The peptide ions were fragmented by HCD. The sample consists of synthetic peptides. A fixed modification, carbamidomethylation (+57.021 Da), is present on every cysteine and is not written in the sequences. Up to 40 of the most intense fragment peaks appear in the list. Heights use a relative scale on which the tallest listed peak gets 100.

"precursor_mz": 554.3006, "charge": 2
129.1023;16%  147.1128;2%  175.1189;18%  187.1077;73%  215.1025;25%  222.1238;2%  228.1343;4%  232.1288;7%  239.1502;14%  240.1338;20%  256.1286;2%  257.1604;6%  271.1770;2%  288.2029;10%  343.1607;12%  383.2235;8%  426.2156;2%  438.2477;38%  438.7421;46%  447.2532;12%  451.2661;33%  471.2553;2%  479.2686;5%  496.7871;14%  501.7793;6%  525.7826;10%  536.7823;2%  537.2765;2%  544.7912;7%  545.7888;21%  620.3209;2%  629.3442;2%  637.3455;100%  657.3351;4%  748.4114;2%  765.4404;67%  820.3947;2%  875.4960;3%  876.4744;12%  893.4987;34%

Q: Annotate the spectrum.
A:
175.1189 y1 +R
288.2029 y2 +L
451.2661 y3 +Y
637.3455 y4 +W
765.4404 y5 +K
383.2235 y5^2+
893.4987 y6 +Q
447.2532 y6^2+
496.7871 y7^2+ +V
215.1025 b2 +DV
343.1607 b3 +Q
471.2553 b4 +K
657.3351 b5 +W
820.3947 b6 +Y
271.1770 y2-NH3
620.3209 y4-NH3
748.4114 y5-NH3
876.4744 y6-NH3
438.7421 y6-NH3^2+
187.1077 a2
629.3442 a5
545.7888 prec-NH3^2+
228.1343 internal VQ
257.1604 internal QK

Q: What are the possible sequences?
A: DVQKWYLR (0.99)

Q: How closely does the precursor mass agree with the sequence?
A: The mass error is -0.6 ppm, as the calculated m/z is 554.3009.

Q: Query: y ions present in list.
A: y1, y2, y3, y4, y5, y6 and y7.

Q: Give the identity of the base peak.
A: That's y4 at m/z 637.3455, in other words the last 4 residues (WYLR), charge 1+.

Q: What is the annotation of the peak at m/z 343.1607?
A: That's b3 at m/z 343.1607, in other words the first 3 residues (DVQ), charge 1+.